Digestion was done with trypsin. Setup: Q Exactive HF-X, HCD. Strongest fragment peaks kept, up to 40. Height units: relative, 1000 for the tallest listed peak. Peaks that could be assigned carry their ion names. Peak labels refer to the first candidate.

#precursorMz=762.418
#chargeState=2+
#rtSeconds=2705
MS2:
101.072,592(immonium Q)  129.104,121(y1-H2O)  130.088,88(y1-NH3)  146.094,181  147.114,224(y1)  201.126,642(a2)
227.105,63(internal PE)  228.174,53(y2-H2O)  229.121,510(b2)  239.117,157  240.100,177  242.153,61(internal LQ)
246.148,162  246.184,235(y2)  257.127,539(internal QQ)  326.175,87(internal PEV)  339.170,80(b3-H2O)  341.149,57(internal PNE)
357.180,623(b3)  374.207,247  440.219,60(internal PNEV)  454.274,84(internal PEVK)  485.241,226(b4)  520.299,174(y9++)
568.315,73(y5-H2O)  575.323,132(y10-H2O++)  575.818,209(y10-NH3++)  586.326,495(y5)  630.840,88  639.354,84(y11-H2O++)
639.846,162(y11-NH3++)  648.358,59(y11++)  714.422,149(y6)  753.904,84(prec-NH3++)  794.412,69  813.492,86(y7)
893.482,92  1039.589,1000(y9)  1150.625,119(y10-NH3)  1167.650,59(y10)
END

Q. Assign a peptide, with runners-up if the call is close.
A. DLQQPEVKPNEVK
Probability correct: 99%

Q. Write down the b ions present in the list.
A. b2, b3 and b4.